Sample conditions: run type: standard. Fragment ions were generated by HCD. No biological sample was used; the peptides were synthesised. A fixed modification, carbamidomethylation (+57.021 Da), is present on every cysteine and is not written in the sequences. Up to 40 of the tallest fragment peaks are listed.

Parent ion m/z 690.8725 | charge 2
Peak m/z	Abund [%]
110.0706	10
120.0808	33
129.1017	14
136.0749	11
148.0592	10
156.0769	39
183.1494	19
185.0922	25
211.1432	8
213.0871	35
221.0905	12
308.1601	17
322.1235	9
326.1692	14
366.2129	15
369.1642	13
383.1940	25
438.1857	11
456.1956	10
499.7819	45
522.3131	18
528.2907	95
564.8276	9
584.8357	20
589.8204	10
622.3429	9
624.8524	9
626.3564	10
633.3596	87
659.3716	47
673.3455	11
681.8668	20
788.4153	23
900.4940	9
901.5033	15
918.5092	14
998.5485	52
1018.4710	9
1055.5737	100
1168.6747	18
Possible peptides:
- DPIGPLEHRPLH - 99%
Modifications: none
Theoretical neutral mass: 1379.7310 Da
Precursor mass error: -0.4 ppm
Neutral mass: 1379.730 Da
Order not fixed by the main ion series: P10-L11
Ions assigned: imm. H 110.0706 | y1 156.0769 | int PI-CO 183.1494 | a2 185.0922 | int PI 211.1432 | b2 213.0871 | b3-H2O 308.1601 | b3 326.1692 | y3 366.2129 | b4 383.1940 | y8++ 499.7819 | y4 522.3131 | y9++ 528.2907 | y10++ 584.8357 | y11-NH3++ 624.8524 | y11++ 633.3596 | y5 659.3716 | precursor-H2O++ 681.8668 | y6 788.4153 | y7 901.5033 | y8 998.5485 | y9 1055.5737 | y10 1168.6747